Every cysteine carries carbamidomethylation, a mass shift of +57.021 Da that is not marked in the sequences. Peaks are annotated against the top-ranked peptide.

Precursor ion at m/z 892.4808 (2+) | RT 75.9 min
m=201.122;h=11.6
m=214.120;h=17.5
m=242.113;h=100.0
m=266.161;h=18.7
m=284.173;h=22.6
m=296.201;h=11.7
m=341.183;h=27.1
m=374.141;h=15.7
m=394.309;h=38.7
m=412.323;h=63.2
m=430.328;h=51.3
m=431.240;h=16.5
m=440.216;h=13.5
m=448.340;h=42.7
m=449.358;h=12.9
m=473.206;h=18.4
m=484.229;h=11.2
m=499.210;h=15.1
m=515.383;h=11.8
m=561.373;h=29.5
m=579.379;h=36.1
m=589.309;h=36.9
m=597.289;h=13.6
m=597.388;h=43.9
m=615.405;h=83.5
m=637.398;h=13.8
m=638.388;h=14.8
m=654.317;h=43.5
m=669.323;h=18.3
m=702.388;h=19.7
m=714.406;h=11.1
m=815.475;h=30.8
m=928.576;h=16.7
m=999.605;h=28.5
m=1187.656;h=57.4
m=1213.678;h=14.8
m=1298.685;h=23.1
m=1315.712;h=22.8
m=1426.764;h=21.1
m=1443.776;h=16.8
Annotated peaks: 201.12 -> internal IS | 214.12 -> a2 | 242.11 -> b2 | 266.16 -> y2-H2O | 284.17 -> y2 | 341.18 -> b3 | 431.24 -> y3 | 589.31 -> y5 | 597.29 -> b5 | 654.32 -> b6 | 702.39 -> y6 | 815.48 -> y7 | 928.58 -> y8 | 999.61 -> y9 | 1187.66 -> y11 | 1298.69 -> y12-NH3 | 1315.71 -> y12 | 1426.76 -> y13-NH3 | 1443.78 -> y13
Ranked matches:
* [Acetyl]-AQVQQGMALLISAFHK (firm, 99%)
Elemental formula: C80H130N22O22S
Mass error: +1.1 ppm
Explained intensity: 49%
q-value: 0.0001
Organism: Oncorhynchus mykiss
Neutral mass: 1782.947 Da
Residues the ladder does not order: A1-Q2, S12-A13, H15-K16

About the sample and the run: The material is from Oncorhynchus mykiss. Recorded for this sample: material: posterior intestinal mucosa; treatment: Yersinia ruckeri biotype 1 (CSF007-82) bath exposure; time: 3 days post exposure; extract: FASP tryptic digest. Peptides were generated by digestion with trypsin. Acquisition instrument: TripleTOF 5600.